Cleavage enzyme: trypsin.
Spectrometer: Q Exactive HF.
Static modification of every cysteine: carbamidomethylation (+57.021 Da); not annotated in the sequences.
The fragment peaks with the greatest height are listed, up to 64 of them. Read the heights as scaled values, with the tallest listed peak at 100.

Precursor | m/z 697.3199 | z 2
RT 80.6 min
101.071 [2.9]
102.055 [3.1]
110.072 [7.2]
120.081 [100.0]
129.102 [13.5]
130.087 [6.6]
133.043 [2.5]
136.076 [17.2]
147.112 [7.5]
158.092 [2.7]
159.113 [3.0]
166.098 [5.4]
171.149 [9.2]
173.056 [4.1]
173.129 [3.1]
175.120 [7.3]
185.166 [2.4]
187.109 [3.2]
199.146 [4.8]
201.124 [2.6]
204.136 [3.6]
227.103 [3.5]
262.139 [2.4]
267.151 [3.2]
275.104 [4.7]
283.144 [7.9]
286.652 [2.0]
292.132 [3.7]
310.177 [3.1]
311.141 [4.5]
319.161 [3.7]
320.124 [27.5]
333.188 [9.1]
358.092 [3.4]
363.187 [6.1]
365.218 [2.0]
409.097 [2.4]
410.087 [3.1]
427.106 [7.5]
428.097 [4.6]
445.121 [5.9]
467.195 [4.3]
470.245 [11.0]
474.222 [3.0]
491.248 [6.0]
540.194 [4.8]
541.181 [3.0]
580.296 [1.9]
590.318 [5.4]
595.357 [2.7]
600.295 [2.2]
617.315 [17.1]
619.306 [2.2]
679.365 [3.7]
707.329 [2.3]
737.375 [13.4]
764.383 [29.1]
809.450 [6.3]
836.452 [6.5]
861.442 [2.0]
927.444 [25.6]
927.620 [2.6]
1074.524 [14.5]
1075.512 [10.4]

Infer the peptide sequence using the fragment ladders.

The precursor, m/z 697.3199 with charge state 2+, has neutral mass 1392.625 Da.

From the C-terminus, the y series, with water plus one proton (19.018) as its origin:
y1 175.120: +156.102 = R
y3 333.188: +158.068 = a gap, perhaps A + S, or G + T
y4 470.245: +137.057 = H
y5 617.315: +147.070 = F
y6 764.383: +147.068 = F
y7 927.444: +163.061 = Y
y8 1074.524: +147.080 = F
From the end of the y ladder to the whole peptide (MH+): 319.11 = a gap (residues unknown)

The b series goes from the N-terminus, and its starting value is a proton (1.007):
b2 173.056: +172.049 = a gap, perhaps D + G
b3 320.124: +147.068 = F
b4 467.195: +147.071 = F

These steps get as far as <172.049>FFYFFH<158.068>R, leaving the gaps open.

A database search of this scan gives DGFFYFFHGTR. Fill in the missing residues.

DG accounts for the 172.049 gap (calc. 172.048).
GT accounts for the 158.068 gap (calc. 158.069).
Calculated mass 1392.625 Da; observed 1392.625 Da.

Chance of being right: 99%
Peaks accounted for:
110.072 imm H
120.081 imm F
136.076 imm Y
158.092 y1-NH3
173.056 b2
175.120 y1
283.144 internal FY-CO
292.132 a3
311.141 internal FY
320.124 b3
333.188 y3
467.195 b4
470.245 y4
600.295 y5-NH3
617.315 y5
764.383 y6
927.444 y7
1074.524 y8